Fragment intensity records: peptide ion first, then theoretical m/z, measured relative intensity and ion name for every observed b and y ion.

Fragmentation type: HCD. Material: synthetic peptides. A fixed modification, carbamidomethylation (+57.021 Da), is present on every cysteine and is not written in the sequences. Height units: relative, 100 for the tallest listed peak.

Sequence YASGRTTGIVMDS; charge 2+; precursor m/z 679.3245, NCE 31
- 106.0499[6] [y(1)+]
- 221.0768[49] [y(2)+]
- 235.1077[22] [b(2)+]
- 322.1397[2] [b(3)+]
- 352.1173[28] [y(3)+]
- 397.6932[4] [b(8)++]
- 451.1857[21] [y(4)+]
- 454.2352[13] [b(9)++]
- 503.7694[9] [b(10)++]
- 535.2623[4] [b(5)+]
- 569.2897[1] [b(11)++]
- 626.8032[2] [b(12)++]
- 636.3100[3] [b(6)+]
- 737.3577[5] [b(7)+]
- 794.3792[20] [b(8)+]
- 907.4632[99] [b(9)+]
- 1006.5316[100] [b(10)+]
- 1036.5092[3] [y(10)+]
- 1123.5413[18] [y(11)+]
- 1137.5721[23] [b(11)+]
- 1194.5784[4] [y(12)+]
- 1252.5990[2] [b(12)+]

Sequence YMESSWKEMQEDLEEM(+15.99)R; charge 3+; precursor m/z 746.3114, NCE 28
- 175.1190[5] [y(1)+]
- 295.1111[47] [b(2)+]
- 322.1544[10] [y(2)+]
- 347.1654[1] [y(5)++]
- 424.1537[15] [b(3)+]
- 451.1969[17] [y(3)+]
- 511.1857[3] [b(4)+]
- 521.2209[1] [b(8)++]
- 580.2396[27] [y(4)+]
- 650.7704[2] [b(10)++]
- 693.3236[18] [y(5)+]
- 715.2917[2] [b(11)++]
- 727.3185[16] [y(11)++]
- 772.8052[1] [b(12)++]
- 808.3505[26] [y(6)+]
- 820.3582[18] [y(12)++]
- 863.8742[19] [y(13)++]
- 907.3902[47] [y(14)++]
- 912.3920[2] [b(7)+]
- 937.3931[26] [y(7)+]
- 971.9115[100] [y(15)++]
- 1037.4318[24] [y(16)++]
- 1041.4346[6] [b(8)+]
- 1065.4517[12] [y(8)+]
- 1172.4751[5] [b(9)+]
- 1196.4922[11] [y(9)+]
- 1325.5348[14] [y(10)+]
- 1453.6298[4] [y(11)+]

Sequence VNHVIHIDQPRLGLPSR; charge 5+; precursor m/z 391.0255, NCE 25
- 175.1190[10] [y(1)+]
- 180.1055[37] [y(3)++]
- 214.1186[3] [b(2)+]
- 262.1510[32] [y(2)+]
- 350.6981[6] [b(6)++]
- 351.1775[3] [b(3)+]
- 359.2037[63] [y(3)+]
- 407.2401[3] [b(7)++]
- 437.2423[5] [b(11)+++]
- 448.2773[3] [y(8)++]
- 450.2459[3] [b(4)+]
- 464.7536[5] [b(8)++]
- 474.9370[3] [b(12)+++]
- 493.9442[100] [b(13)+++]
- 512.3065[1] [y(9)++]
- 528.7829[2] [b(9)++]
- 531.6389[14] [b(14)+++]
- 563.3300[2] [b(5)+]
- 569.8200[1] [y(10)++]
- 700.3889[3] [b(6)+]
- 740.4126[8] [b(13)++]

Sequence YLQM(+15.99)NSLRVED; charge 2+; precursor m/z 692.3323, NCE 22
- 134.0448[1] [y(1)+]
- 263.0874[12] [y(2)+]
- 277.1547[16] [b(2)+]
- 362.1558[11] [y(3)+]
- 405.2133[12] [b(3)+]
- 511.7580[16] [b(8)++]
- 518.2569[21] [y(4)+]
- 552.2487[8] [b(4)+]
- 554.2586[75] [y(9)++]
- 561.2922[26] [b(9)++]
- 610.8006[12] [y(10)++]
- 625.8135[100] [b(10)++]
- 631.3409[9] [y(5)+]
- 666.2916[7] [b(5)+]
- 718.3730[14] [y(6)+]
- 753.3236[2] [b(6)+]
- 832.4159[15] [y(7)+]
- 866.4077[5] [b(7)+]
- 979.4513[28] [y(8)+]
- 1022.5088[16] [b(8)+]
- 1107.5099[28] [y(9)+]
- 1121.5771[19] [b(9)+]
- 1220.5940[2] [y(10)+]

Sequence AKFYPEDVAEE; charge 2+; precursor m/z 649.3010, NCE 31
- 148.0604[100] [y(1)+]
- 200.1394[23] [b(2)+]
- 277.1030[25] [y(2)+]
- 304.1656[4] [b(5)++]
- 347.2078[15] [b(3)+]
- 348.1401[20] [y(3)+]
- 426.2003[11] [b(7)++]
- 475.7346[8] [b(8)++]
- 510.2711[62] [b(4)+]
- 575.7744[3] [b(10)++]
- 607.3239[3] [b(5)+]
- 736.3665[11] [b(6)+]
- 788.3309[45] [y(7)+]
- 851.3934[61] [b(7)+]
- 950.4618[41] [b(8)+]
- 1021.4989[41] [b(9)+]
- 1150.5415[20] [b(10)+]

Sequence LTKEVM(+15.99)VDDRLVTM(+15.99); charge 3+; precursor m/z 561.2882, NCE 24
- 166.0532[55] [y(1)+]
- 215.1390[12] [b(2)+]
- 267.1009[73] [y(2)+]
- 359.6938[16] [b(6)++]
- 366.1693[4] [y(3)+]
- 409.2280[2] [b(7)++]
- 466.7415[8] [b(8)++]
- 472.2766[4] [b(4)+]
- 524.2550[2] [b(9)++]
- 571.3450[6] [b(5)+]
- 602.3055[8] [b(10)++]
- 658.8476[43] [b(11)++]
- 708.3818[100] [b(12)++]
- 718.3804[12] [b(6)+]
- 734.3627[20] [y(12)++]
- 750.3815[29] [y(6)+]
- 758.9056[53] [b(13)++]
- 784.8866[31] [y(13)++]
- 865.4084[18] [y(7)+]
- 932.4758[2] [b(8)+]
- 964.4768[10] [y(8)+]

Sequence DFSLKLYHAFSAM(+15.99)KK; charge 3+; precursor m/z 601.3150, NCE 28
- 147.1128[69] [y(1)+]
- 263.1026[33] [b(2)+]
- 275.2078[21] [y(2)+]
- 350.1347[17] [b(3)+]
- 399.7126[8] [y(7)++]
- 468.2420[8] [y(8)++]
- 502.7636[69] [b(8)++]
- 538.2822[35] [b(9)++]
- 580.3123[100] [y(5)+]
- 606.3157[29] [y(10)++]
- 611.8164[10] [b(10)++]
- 670.3632[35] [y(11)++]
- 704.3978[15] [b(6)+]
- 726.9052[27] [y(12)++]
- 727.3807[50] [y(6)+]
- 770.4213[77] [y(13)++]
- 798.4178[46] [y(7)+]
- 828.4161[17] [b(14)++]
- 867.4611[23] [b(7)+]

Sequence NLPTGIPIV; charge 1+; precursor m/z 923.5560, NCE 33
- 228.1343[19] [b(2)+]
- 231.1703[8] [y(2)+]
- 325.1870[17] [b(3)+]
- 328.2231[100] [y(3)+]
- 426.2347[1] [b(4)+]
- 441.3072[4] [y(4)+]
- 483.2562[66] [b(5)+]
- 596.3402[56] [b(6)+]
- 693.3930[2] [b(7)+]
- 696.4291[13] [y(7)+]